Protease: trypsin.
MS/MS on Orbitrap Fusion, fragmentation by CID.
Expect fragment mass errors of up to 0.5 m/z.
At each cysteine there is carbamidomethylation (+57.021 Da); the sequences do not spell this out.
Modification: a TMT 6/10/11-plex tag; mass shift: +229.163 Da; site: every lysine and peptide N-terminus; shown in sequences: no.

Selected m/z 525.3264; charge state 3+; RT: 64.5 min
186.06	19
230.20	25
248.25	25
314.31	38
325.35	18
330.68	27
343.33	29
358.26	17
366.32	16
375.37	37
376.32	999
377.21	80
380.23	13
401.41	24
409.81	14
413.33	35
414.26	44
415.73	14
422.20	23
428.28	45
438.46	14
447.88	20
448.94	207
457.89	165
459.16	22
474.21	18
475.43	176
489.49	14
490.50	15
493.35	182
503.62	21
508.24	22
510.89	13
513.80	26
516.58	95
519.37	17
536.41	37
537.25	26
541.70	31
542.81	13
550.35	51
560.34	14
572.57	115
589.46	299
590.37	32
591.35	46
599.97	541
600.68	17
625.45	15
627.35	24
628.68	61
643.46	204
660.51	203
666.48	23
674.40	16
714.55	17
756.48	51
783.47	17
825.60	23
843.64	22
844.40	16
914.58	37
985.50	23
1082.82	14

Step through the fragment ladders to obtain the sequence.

Precursor at m/z 525.3264 and 3+, hence neutral mass 1572.957 Da.

Reading the y ions from the C-terminus, with water plus a proton (19.018) as the start:
y1 376.32: +357.30 = K(+229.16)
y2 475.43: +99.11 = V
y3 589.46: +114.03 = N
y4 660.51: +71.05 = A
Beyond the last y ion, up to the whole peptide (MH+): 913.45 = residues left unassigned

The b series is read from the N-terminus and starts from a proton (1.007):
b1 343.33: +342.32 = L/I with the terminal +229.16
b2 414.26: +70.93 = A
b? 756.48: +342.22 = a gap (could be R + W, in either order)
b? 843.64: +87.16 = S
b? 914.58: +70.94 = A
b? 985.50: +70.92 = A
Interval from the last b ion to the full peptide (MH+ less H2O): 570.45 = residues left unassigned

So far the sequence reads LA{342.22}SAANVK, with masses in place of the unread parts. L is written for L/I.

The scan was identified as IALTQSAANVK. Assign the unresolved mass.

342.22 Da is LTQ, whose residues add up to 342.190.
The peptide's calculated mass is 1572.960 Da.

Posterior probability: 99%
Fragment assignments: 343.33 = b1, 376.32 = y1, 377.21 = y1 isotope, 413.33 = b6-H2O^2, 414.26 = b2, 448.94 = b7-H2O^2, 457.89 = b7^2, 475.43 = y2, 493.35 = b8^2, 550.35 = b9^2, 589.46 = y3, 590.37 = y3 isotope, 599.97 = b10^2, 643.46 = y4-NH3, 660.51 = y4, 756.48 = b5, 825.60 = b6-H2O, 843.64 = b6, 914.58 = b7, 985.50 = b8